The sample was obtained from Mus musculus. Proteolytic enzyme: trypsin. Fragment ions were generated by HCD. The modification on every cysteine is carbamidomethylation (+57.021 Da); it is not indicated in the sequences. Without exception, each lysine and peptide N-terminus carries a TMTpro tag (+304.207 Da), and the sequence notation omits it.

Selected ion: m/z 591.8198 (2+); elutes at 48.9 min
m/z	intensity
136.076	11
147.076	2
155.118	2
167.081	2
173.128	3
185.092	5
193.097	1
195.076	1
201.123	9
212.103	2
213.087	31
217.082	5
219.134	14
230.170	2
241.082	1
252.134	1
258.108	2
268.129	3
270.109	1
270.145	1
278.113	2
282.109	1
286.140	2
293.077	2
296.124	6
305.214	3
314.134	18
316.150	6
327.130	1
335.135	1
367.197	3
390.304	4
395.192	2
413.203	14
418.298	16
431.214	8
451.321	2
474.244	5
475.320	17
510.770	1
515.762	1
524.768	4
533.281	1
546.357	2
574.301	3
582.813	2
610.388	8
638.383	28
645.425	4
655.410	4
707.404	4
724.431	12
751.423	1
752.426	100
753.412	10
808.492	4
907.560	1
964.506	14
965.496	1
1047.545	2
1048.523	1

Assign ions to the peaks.
| m/z | ion |
|---|---|
| 752.43 | b4 |
| 213.09 | int PD |
| 638.38 | b3 |
| 314.13 | int PDT |
| 475.32 | b2 |
| 418.30 | b1 |
| 964.51 | b6 |
| 219.13 | y2 |
| 413.20 | y4-H2O |
| 724.43 | a4 |
| 136.08 | immonium Y |
| 201.12 | y2-H2O |
| 431.21 | y4 |
| 610.39 | a3 |
| 316.15 | y3-H2O |
| 296.12 | int PDT-H2O |
| 217.08 | int DT |
| 185.09 | int PD-CO |
| 390.30 | a1 |
| 305.21 | cleaved tag |
| 278.11 | int YN |
| 212.10 | int NP |
| 1047.55 | b7-H2O |
| 582.81 | precursor-H2O(2+) |
| 327.13 | int NPD |
| 1048.52 | b7-NH3 |
| 335.14 | int GYN |

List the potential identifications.
IGYNPDTV [highly likely]

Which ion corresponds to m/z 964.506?
Ion: b6. m/z: 964.506. Corresponds to the first 6 residues (IGYNPD), charge 1+.

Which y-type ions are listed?
y2 and y4.